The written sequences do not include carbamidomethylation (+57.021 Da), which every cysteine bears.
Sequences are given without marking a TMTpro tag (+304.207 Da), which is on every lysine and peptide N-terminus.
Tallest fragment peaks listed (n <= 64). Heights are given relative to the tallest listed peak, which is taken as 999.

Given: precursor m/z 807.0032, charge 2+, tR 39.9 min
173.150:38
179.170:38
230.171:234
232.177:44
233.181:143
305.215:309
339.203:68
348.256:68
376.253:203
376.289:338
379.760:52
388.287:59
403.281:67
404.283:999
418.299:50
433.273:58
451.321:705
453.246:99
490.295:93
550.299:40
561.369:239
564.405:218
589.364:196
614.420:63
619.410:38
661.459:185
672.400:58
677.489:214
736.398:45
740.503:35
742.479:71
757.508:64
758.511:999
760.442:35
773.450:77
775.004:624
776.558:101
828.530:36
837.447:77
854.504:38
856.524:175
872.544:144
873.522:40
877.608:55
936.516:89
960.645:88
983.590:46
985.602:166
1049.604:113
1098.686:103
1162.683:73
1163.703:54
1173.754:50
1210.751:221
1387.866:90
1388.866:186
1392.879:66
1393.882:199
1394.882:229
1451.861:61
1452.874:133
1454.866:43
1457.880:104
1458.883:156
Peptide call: AGGVM(+15.99)TVLIK - 99%
Calculated mass: 1611.9879 Da | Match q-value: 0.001 | Protein's organism: Homo sapiens | Peptide ends: one end was not made by the enzyme
Marked peaks: 305.215 tag ion, 348.256 a1, 376.253 b1, 433.273 b2, 451.321 y1, 490.295 b3, 561.369 a4, 564.405 y2, 589.364 b4, 672.400 b5-CH4SO, 677.489 y3, 736.398 b5, 773.450 b6-CH4SO, 775.004 parent-CH4SO++, 776.558 y4, 837.447 b6, 877.608 y5, 936.516 b7, 960.645 y6-CH4SO, 985.602 b8-CH4SO, 1049.604 b8, 1098.686 b9-CH4SO, 1162.683 b9, 1163.703 y8-NH3, 1173.754 y9-CH4SO

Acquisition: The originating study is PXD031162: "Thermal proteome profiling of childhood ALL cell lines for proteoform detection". The sample material stems from Homo sapiens. Sample details: material: cells; health: childhood B cell precursor acute lymphoblastic leukemia; extract: soluble protein after heat treatment; fraction: 56. Digestion enzyme: trypsin. MS2 spectra: HCD, acquired on Q Exactive HF.